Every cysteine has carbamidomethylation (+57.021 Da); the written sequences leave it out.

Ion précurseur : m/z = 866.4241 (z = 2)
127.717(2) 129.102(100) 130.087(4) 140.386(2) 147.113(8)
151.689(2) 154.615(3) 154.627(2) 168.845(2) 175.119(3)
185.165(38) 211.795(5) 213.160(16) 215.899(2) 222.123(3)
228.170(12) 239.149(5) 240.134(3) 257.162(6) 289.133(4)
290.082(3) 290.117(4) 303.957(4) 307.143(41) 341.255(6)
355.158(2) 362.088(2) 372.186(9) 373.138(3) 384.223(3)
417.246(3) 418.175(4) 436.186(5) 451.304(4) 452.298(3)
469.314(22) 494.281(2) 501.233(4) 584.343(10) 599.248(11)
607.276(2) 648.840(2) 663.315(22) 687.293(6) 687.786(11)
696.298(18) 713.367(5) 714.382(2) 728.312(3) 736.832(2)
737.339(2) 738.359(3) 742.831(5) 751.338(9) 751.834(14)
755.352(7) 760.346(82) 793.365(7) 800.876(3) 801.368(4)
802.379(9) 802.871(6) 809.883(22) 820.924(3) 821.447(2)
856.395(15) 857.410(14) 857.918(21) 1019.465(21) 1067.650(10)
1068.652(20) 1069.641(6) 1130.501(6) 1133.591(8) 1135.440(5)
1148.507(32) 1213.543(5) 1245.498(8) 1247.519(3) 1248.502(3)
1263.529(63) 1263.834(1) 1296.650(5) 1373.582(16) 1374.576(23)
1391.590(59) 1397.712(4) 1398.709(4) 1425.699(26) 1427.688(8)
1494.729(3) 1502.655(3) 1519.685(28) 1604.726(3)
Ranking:
1) IVKQDEYTRYECK	99%
Mods: only the fixed ones; Monoisotopic mass: 1730.8298 Da; Precursor error: +2.2 ppm; Share of listed intensity explained: 81%; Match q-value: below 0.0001; Source protein: Titin (Ttn, A2ASS6); Organism: Mus musculus; Order not shown by the fragments: none
Explained peaks:
- 129.102: y1-H2O
- 130.087: y1-NH3
- 147.113: y1
- 185.165: a2
- 213.160: b2
- 228.170: int. VK
- 257.162: int. KQ
- 289.133: y2-H2O
- 290.082: int. EC
- 290.117: y2-NH3
- 307.143: y2
- 341.255: b3
- 372.186: int. KQD
- 373.138: int. QDE
- 418.175: y3-H2O
- 436.186: y3
- 451.304: b4-H2O
- 469.314: b4
- 501.233: y7-H2O 2+
- 584.343: b5
- 599.248: y4
- 648.840: b10 2+
- 687.293: y10-H2O 2+
- 687.786: y10-NH3 2+
- 696.298: y10 2+
- 737.339: y5-H2O
- 751.338: y11-H2O 2+
- 751.834: y11-NH3 2+
- 755.352: y5
- 760.346: y11 2+
- 793.365: b12 2+
- 800.876: y12-H2O 2+
- 801.368: y12-NH3 2+
- 809.883: y12 2+
- 856.395: y6
- 857.410: precursor-H2O 2+
- 857.918: precursor-NH3 2+
- 1019.465: y7
- 1130.501: y8-H2O
- 1133.591: b9
- 1148.507: y8
- 1263.529: y9
- 1296.650: b10
- 1373.582: y10-H2O
- 1374.576: y10-NH3
- 1391.590: y10
- 1397.712: a11
- 1398.709: a11 M+1
- 1425.699: b11
- 1502.655: y11-NH3
- 1519.685: y11

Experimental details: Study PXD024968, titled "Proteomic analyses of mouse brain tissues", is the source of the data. The sample comes from Mus musculus. The protease here was trypsin. Tandem mass spectra were obtained on Q Exactive HF by means of HCD fragmentation.